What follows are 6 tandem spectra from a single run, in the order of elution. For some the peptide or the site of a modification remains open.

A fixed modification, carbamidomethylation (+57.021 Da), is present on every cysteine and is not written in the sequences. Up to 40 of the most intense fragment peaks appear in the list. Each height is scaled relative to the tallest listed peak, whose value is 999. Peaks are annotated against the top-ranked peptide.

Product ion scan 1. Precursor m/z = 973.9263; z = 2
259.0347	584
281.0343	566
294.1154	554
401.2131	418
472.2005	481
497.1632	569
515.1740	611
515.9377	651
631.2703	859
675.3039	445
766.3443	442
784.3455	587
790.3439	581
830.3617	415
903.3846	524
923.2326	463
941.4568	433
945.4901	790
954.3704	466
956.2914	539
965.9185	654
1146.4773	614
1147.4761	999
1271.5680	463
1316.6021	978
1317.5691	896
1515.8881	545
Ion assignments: 675.3039 (y5); 903.3846 (y7 +NN); 1146.4773 (y9 +NE); 1316.6021 (y11 +AV); 631.2703 (b7); 515.1740 (b6-NH3); 784.3455 (b9-NH3)
Candidate peptides:
- SDSGANVAVNENNQENER 60%
- anything else 40%
Observed mass: 1945.838 Da

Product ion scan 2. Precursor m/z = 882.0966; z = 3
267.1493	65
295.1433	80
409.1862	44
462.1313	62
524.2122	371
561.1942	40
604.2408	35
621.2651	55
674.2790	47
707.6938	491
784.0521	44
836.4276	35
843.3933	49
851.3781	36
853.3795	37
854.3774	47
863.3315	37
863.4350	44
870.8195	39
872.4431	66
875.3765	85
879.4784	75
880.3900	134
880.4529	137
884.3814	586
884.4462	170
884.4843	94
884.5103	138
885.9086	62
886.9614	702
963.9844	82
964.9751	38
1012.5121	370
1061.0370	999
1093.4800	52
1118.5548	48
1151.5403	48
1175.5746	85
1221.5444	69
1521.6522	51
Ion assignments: 836.4276 (y17²⁺); 963.9844 (y20²⁺ +PSA); 1012.5121 (y21²⁺ +P); 1061.0370 (y22²⁺ +P); 1118.5548 (y23²⁺ +D); 1175.5746 (y24²⁺ +N); 784.0521 (y24³⁺); 295.1433 (b2 +FF); 409.1862 (b3 +N); 524.2122 (b4 +D); 621.2651 (b5 +P); 863.4350 (y18-NH3²⁺); 604.2408 (b5-NH3); 884.3814 (b8-H2O); 267.1493 (a2)
Candidate peptides:
- FFNDPPPSATQGSSIHGANSVLGSTR 60%
- anything else 40%
Observed mass: 2643.268 Da

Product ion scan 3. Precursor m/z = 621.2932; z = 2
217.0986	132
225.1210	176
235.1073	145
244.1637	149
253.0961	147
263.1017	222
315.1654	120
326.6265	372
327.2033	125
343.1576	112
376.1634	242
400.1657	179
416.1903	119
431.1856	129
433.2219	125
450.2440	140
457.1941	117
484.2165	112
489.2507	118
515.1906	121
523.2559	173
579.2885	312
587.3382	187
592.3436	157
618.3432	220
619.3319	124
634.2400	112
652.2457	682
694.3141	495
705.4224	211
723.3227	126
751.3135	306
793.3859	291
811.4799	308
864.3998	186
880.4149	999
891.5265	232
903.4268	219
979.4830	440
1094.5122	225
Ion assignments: 450.2440 (y3 +FQR); 579.2885 (y4 +E); 694.3141 (y5 +D); 793.3859 (y6 +V); 880.4149 (y7 +S); 979.4830 (y8 +V); 1094.5122 (y9 +D); 263.1017 (b2 +FD); 433.2219 (y3-NH3); 235.1073 (a2)
Candidate peptides:
- FDVSVDEFQR 99%
Molecular formula: C55H80N14O19; Matched intensity: 37%; Observed mass: 1240.572 Da; Residues whose order the peaks leave open: F8-R10

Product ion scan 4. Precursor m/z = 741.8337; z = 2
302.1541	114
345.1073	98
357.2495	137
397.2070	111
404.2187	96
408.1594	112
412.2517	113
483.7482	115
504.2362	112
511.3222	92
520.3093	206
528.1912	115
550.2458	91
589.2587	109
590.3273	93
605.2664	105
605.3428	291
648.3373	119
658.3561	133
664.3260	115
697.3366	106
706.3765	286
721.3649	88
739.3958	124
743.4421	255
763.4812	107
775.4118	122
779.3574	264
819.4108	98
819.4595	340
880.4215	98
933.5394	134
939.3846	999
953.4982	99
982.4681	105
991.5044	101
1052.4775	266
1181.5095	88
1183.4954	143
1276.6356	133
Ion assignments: 939.3846 (y7); 1052.4775 (y8 +L); 1181.5095 (y9 +E); 302.1541 (b3 +GML)
Candidate peptides:
- GMLELPEEDMYR 90%
Molecular formula: C63H99N15O22S2; Matched intensity: 23%; Observed mass: 1481.653 Da; Residues whose order the peaks leave open: G1-L3, P6-R12

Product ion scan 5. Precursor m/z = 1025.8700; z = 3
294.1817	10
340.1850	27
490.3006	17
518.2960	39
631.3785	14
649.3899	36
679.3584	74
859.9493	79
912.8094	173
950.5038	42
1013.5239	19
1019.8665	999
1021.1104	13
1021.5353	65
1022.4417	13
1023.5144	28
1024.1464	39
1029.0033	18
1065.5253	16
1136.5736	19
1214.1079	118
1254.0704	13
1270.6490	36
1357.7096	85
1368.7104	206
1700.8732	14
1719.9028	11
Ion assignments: 1357.7096 (y12); 679.3584 (y12²⁺); 1065.5253 (y19²⁺); 1214.1079 (y22²⁺ +PTV); 1270.6490 (y23²⁺ +L); 1368.7104 (y25²⁺ +PV); 912.8094 (y25³⁺); 950.5038 (y26³⁺ +I); 340.1850 (b3 +EPI); 649.3899 (b6 +PVL); 859.9493 (b16²⁺); 518.2960 (b5-H2O); 631.3785 (b6-H2O); 1700.8732 (b16-H2O); 1019.8665 (precursor-H2O³⁺)
Candidate peptides:
- EPIPVLPTVHYNMGGIPTNYHGEVVTIK 60%
- anything else 40%
Observed mass: 3074.588 Da

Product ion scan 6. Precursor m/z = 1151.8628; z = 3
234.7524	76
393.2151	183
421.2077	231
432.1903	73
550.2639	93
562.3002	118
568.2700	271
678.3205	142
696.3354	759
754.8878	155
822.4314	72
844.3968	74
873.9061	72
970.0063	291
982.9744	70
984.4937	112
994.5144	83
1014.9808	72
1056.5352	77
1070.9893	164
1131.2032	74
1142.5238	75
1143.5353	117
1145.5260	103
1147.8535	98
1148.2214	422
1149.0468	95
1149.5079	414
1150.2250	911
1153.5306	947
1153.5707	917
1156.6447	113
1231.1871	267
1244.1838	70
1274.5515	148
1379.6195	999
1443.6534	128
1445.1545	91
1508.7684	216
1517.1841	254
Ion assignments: 562.3002 (y9²⁺); 1070.9893 (y20²⁺); 1274.5515 (y23²⁺ +DEY); 1379.6195 (y25²⁺ +PL); 1443.6534 (y26²⁺ +Q); 1517.1841 (y27²⁺ +F); 421.2077 (b4); 568.2700 (b5 +F); 696.3354 (b6 +Q); 550.2639 (b5-H2O); 678.3205 (b6-H2O); 393.2151 (a4)
Candidate peptides:
- SSFVFQPLDEYPTSSGGGPM[+15.9949]DDPDVWRPPTR 60%
- anything else 40%
Observed mass: 3452.567 Da

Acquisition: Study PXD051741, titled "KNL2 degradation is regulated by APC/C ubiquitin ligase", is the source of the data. The sample is from Arabidopsis thaliana. The sample: extract: IgG bead affinity purification, in-gel tryptic digest. Digested with trypsin. The mass spectrometer was maXis.